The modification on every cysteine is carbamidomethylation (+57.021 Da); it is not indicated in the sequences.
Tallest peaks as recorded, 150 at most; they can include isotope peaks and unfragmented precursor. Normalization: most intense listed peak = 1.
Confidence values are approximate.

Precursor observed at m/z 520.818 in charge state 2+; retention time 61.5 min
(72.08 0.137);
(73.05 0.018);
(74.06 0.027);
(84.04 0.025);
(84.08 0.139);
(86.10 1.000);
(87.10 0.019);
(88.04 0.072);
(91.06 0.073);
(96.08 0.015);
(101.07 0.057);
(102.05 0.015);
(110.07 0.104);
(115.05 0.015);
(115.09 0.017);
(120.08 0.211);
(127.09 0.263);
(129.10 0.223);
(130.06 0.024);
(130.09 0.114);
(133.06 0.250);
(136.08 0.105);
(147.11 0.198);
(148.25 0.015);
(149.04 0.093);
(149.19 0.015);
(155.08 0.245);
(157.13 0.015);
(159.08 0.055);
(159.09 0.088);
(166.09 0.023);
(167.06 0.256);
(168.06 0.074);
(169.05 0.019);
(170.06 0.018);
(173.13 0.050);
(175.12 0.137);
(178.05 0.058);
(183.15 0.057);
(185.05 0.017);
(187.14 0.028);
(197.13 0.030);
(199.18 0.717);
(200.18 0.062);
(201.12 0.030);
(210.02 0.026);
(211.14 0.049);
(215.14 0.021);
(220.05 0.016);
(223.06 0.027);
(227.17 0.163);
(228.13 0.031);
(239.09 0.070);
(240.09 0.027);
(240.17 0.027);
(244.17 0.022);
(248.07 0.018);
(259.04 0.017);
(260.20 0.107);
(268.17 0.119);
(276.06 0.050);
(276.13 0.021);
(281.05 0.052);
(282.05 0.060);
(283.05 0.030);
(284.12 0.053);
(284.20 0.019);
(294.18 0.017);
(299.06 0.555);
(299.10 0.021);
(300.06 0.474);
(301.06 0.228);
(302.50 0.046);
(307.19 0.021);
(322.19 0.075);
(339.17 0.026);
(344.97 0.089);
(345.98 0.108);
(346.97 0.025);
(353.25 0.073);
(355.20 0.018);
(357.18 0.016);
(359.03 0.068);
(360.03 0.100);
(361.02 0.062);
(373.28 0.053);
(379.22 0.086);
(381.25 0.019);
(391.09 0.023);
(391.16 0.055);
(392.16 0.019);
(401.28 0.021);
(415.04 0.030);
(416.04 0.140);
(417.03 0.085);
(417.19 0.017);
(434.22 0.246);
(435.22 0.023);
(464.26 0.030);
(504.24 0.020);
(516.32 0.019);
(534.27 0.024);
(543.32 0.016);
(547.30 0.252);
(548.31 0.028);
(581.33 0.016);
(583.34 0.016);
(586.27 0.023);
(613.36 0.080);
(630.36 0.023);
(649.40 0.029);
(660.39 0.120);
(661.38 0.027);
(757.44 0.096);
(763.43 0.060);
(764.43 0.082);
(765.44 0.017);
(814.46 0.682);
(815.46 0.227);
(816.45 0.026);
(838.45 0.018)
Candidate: LIGPLIVCR [very high, 99%]
Modified residues: only the fixed ones | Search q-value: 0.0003 | Protein: Ceruloplasmin (CP, P00450) | Residues: 893-901 | Neutral mass: 1039.621 Da | Stretches of unproven order: V7-C8
Peak identities: y1+ 175.12; y3+ 434.22; y4+ 547.30; y5+ 660.39; y6+ 757.44; y6++ 379.22; y7+ 814.46; b2+ 227.17; b3+ 284.20; b4+ 381.25; y3-NH3+ 417.19; y5-NH3++ 322.19; a2+ 199.18; a4+ 353.25; int(IGP) 268.17; Imm-V 72.08; Imm-L/I 86.10; Imm-L/I 13C 87.10; a2+ 13C 200.18; y3+ 13C 435.22; y4+ 13C 548.31; y7+ 13C 815.46

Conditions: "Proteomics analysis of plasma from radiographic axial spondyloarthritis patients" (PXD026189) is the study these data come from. This sample is of Homo sapiens origin. Conditions of this sample: material: depleted plasma; treatment: adalimumab; clinical group: axial spondyloarthritis, non-responder. Digest: trypsin. Data were collected on Q Exactive HF.